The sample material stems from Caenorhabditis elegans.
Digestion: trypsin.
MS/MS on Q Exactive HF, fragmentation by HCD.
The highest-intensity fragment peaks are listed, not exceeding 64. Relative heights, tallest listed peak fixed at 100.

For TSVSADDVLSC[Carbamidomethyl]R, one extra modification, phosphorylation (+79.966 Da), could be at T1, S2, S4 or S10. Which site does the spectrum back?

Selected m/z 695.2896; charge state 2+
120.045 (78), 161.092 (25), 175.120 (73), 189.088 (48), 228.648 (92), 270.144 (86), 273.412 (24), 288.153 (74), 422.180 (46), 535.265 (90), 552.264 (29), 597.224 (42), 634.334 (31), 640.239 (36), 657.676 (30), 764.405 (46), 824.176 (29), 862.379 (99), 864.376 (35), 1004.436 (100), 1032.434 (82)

S4 accounts for b2 at 189.088 and b3 at 288.153, which S2 cannot do. ion(s): b2 at 189.088 and b3 at 288.153 | fits: S4 | does not fit: T1. Putting the modification on S4 matches y3 at 422.180, y4 at 535.265 and y7 at 864.376; putting it on S10 does not. The site of modification is S4; the peptide is TSVS[Phospho]ADDVLSC[Carbamidomethyl]R.

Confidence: almost certain
Explained peaks: 161.092 [a2]; 175.120 [y1]; 189.088 [b2]; 270.144 [b3-H2O]; 288.153 [b3]; 422.180 [y3]; 535.265 [y4]; 552.264 [y10-H3PO4++]; 634.334 [y5]; 864.376 [y7]; 1004.436 [y9-H3PO4]